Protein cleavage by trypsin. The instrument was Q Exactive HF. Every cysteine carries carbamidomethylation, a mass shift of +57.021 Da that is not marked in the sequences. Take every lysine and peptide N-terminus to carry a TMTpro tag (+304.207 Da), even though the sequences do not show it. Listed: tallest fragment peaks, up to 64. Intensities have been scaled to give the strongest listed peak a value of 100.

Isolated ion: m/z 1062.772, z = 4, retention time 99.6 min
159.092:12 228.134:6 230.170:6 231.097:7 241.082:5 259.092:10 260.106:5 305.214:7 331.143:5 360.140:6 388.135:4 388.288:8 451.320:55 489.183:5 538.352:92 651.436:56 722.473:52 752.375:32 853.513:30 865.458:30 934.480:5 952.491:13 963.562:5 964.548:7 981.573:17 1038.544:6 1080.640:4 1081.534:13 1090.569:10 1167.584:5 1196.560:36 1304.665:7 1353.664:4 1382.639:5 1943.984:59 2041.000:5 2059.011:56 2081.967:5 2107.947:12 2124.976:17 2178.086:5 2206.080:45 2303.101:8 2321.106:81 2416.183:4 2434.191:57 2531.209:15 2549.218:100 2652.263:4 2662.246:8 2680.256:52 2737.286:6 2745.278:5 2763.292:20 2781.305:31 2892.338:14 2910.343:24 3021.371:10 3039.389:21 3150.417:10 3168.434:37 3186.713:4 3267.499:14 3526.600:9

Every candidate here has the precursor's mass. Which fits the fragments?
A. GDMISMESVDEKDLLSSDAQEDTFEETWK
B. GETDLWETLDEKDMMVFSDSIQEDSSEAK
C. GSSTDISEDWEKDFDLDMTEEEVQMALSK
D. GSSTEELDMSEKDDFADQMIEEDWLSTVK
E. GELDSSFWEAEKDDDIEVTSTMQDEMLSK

GSSTDISEDWEKDFDLDMTEEEVQMALSK, candidate C.

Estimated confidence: confident
Peaks accounted for: 159.09 (imm(W)) | 228.13 (internal VQ) | 231.10 (internal TE) | 241.08 (internal EE-H2O) | 259.09 (internal EE) | 260.11 (internal QM) | 305.21 (tag ion) | 331.14 (internal QMA) | 360.14 (internal TEE) | 388.14 (internal EEE) | 451.32 (y1) | 489.18 (internal TEEE) | 538.35 (y2) | 651.44 (y3) | 722.47 (y4) | 752.38 (b5) | 853.51 (y5) | 865.46 (b6) | 934.48 (b7-H2O) | 952.49 (b7) | 963.56 (y6-H2O) | 964.55 (y6-NH3) | 981.57 (y6) | 1080.64 (y7) | 1081.53 (b8) | 1196.56 (b9) | 1382.64 (b10) | 1943.98 (b12) | 2041.00 (b13-H2O) | 2059.01 (b13) | 2178.09 (a14) | 2206.08 (b14) | 2303.10 (b15-H2O) | 2321.11 (b15) | 2416.18 (b16-H2O) | 2434.19 (b16) | 2531.21 (b17-H2O) | 2549.22 (b17) | 2652.26 (a18) | 2662.25 (b18-H2O) | 2680.26 (b18) | 2763.29 (b19-H2O) | 2781.31 (b19) | 2892.34 (b20-H2O) | 2910.34 (b20) | 3021.37 (b21-H2O) | 3039.39 (b21) | 3150.42 (b22-H2O) | 3168.43 (b22) | 3267.50 (b23) | 3526.60 (b25)